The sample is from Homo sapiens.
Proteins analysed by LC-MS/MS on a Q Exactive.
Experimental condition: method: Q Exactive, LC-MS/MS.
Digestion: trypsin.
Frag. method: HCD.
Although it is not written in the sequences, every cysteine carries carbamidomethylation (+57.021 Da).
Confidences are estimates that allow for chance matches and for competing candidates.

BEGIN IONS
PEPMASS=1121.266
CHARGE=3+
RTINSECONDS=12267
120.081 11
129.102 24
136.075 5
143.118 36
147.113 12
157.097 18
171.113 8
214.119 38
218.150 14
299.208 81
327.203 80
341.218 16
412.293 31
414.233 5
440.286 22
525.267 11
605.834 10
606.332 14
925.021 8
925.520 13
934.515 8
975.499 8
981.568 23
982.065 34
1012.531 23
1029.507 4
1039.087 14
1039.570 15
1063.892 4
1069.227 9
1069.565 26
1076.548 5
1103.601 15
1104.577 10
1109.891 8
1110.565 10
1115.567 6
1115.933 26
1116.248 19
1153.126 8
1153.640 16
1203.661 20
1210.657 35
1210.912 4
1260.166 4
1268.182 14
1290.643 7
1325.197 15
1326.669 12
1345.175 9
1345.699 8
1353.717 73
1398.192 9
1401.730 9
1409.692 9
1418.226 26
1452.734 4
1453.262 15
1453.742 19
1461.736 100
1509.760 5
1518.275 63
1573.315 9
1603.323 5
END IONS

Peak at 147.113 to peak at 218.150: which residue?
The observed gap, 71.037, agrees with the residue mass of alanine (A), 71.037.

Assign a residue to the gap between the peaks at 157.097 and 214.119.
Gap 57.022: glycine (G), residue mass 57.021.

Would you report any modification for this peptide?
The answer is no.

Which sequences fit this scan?
GVGIISEGNETVEDIAARLNIPVSQVNPRDAK 0.99

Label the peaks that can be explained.
129.102 is a2 | 143.118 is int(GI-28) | 147.113 is y1 | 157.097 is b2 | 171.113 is int(GI) | 214.119 is b3 | 218.150 is y2 | 299.208 is a4 | 327.203 is b4 | 341.218 is int(LNI) | 412.293 is a5 | 414.233 is int(VSQV) | 440.286 is b5 | 605.834 is y11(2+) | 606.332 is y11(2+) M+1 | 925.021 is y17(2+) | 925.520 is y17(2+) M+1 | 981.568 is y18(2+) | 982.065 is y18(2+) M+1 | 1039.087 is y19(2+) | 1069.227 is y30(3+) | 1069.565 is y30(3+) M+1 | 1076.548 is b21(2+) | 1103.601 is y20(2+) | 1115.567 is p-17(3+) | 1153.126 is y21(2+) | 1203.661 is y22(2+) | 1210.657 is y11 | 1268.182 is y23(2+) | 1325.197 is y24(2+) | 1345.175 is y25-17(2+) | 1353.717 is y25(2+) | 1418.226 is y26(2+) | 1452.734 is y27-18(2+) | 1453.262 is y27-17(2+) | 1461.736 is y27(2+) | 1509.760 is y28-17(2+) | 1518.275 is y28(2+) | 1603.323 is y30(2+)